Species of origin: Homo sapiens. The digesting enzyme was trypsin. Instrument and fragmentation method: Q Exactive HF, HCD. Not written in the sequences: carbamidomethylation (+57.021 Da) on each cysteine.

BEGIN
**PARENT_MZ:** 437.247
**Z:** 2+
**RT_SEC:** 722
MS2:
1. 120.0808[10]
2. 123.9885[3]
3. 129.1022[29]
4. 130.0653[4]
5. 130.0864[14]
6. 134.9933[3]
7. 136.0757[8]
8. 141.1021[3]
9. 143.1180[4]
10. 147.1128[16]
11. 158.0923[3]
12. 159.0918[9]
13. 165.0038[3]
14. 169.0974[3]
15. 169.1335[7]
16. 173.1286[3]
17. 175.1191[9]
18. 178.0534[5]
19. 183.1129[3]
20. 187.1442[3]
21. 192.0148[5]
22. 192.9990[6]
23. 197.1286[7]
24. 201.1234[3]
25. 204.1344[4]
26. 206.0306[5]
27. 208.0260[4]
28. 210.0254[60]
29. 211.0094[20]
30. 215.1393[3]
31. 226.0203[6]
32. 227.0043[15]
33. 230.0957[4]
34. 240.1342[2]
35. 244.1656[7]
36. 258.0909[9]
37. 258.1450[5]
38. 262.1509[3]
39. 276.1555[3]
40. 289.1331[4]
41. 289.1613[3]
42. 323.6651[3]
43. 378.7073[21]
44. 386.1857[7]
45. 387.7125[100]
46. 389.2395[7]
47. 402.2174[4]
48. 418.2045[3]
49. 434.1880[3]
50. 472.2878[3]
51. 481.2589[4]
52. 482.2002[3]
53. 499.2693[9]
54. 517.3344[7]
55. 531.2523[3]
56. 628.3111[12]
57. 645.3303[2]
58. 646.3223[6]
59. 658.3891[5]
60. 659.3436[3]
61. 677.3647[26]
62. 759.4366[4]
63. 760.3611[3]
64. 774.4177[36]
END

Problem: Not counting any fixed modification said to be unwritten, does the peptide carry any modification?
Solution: No.

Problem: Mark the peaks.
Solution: y1 +K = 147.1128, y2 +E = 276.1555, y3 +L = 389.2395, y4 +K = 517.3344, y5 +C = 677.3647, y6 +P = 774.4177, y6++ = 387.7125, b2 +VP = 197.1286, y1-H2O = 129.1022, y1-NH3 = 130.0864, y2-H2O = 258.1450, y6-H2O++ = 378.7073, a2 = 169.1335, int PC-CO = 230.0957, int PC = 258.0909, int CK = 289.1331, int PCK = 386.1857, int CKL = 402.2174, int PCKL = 499.2693, int PCKLE = 628.3111

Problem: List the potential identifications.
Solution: VPCKLEK (confidence 99%)

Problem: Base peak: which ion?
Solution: m/z 387.7125 is due to y6++, that is, the last 6 residues (PCKLEK), charge 2+.